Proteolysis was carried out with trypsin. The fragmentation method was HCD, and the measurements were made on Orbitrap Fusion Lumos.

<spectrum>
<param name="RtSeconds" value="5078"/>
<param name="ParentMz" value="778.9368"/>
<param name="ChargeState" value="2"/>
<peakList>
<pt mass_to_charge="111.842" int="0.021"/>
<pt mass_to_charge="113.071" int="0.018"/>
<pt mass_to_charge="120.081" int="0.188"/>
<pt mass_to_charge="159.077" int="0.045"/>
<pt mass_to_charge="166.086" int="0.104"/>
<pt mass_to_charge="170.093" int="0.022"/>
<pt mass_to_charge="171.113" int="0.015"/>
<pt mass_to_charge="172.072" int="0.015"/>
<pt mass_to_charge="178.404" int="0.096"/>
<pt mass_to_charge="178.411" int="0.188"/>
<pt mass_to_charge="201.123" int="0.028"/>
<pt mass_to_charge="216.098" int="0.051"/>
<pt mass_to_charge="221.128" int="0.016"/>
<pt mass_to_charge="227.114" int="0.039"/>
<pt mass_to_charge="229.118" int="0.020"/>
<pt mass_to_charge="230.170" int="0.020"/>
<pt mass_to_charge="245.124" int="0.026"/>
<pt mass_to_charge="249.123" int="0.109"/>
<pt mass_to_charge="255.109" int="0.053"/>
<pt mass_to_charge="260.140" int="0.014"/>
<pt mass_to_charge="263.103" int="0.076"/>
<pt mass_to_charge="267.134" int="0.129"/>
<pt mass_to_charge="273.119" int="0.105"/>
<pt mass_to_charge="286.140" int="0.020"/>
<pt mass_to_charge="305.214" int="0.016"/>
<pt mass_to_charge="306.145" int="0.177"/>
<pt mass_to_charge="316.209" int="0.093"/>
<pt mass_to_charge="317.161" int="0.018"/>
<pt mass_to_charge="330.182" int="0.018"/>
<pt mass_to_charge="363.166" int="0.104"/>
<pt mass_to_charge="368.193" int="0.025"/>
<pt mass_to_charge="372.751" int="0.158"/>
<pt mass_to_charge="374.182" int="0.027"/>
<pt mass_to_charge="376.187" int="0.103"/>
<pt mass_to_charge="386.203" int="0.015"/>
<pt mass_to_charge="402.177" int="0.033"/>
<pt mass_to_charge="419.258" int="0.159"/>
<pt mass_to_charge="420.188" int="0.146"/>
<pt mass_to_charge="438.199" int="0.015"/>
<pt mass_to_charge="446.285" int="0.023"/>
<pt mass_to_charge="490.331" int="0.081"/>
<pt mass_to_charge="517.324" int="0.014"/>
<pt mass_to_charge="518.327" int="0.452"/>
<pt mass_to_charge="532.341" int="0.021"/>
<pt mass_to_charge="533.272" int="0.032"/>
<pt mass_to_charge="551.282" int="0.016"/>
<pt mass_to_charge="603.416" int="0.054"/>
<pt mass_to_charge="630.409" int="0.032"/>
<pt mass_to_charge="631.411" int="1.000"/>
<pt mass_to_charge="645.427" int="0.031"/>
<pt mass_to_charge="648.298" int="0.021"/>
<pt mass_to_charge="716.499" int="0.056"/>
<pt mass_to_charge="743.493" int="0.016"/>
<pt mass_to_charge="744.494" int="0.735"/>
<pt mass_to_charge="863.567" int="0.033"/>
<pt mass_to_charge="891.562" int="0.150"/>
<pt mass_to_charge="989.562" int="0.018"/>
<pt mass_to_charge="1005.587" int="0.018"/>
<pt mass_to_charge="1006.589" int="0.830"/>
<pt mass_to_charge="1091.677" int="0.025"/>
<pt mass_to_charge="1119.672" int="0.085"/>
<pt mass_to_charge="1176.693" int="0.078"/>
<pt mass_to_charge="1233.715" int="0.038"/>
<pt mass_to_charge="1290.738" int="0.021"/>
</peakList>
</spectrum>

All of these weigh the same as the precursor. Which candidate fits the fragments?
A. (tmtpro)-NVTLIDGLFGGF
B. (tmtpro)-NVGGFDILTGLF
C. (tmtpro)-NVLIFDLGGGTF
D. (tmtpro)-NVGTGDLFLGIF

(tmtpro)-NVLIFDLGGGTF, listed as C. Matches (b and y ions) = 3 for A, 3 for B, 14 for C and 3 for D.

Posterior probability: 99%
Assigned peaks:
| m/z | ion |
|---|---|
| 166.086 | y1 |
| 267.134 | y2 |
| 438.199 | y5 |
| 551.282 | y6 |
| 419.258 | b1 |
| 518.327 | b2 |
| 631.411 | b3 |
| 744.494 | b4 |
| 891.562 | b5 |
| 1006.589 | b6 |
| 1119.672 | b7 |
| 1176.693 | b8 |
| 1233.715 | b9 |
| 1290.738 | b10 |
| 249.123 | y2-H2O |
| 306.145 | y3-H2O |
| 363.166 | y4-H2O |
| 420.188 | y5-H2O |
| 533.272 | y6-H2O |
| 648.298 | y7-H2O |
| 989.562 | b6-NH3 |
| 490.331 | a2 |
| 603.416 | a3 |
| 716.499 | a4 |
| 863.567 | a5 |
| 1091.677 | a7 |
| 159.077 | internal GT |
| 171.113 | internal LG |
| 172.072 | internal GGG |
| 201.123 | internal DL-CO |
| 216.098 | internal GGT |
| 229.118 | internal DL |
| 263.103 | internal FD |
| 273.119 | internal GGGT |
| 286.140 | internal DLG |
| 376.187 | internal IFD |
| 120.081 | immonium F |
| 305.214 | cleaved tag |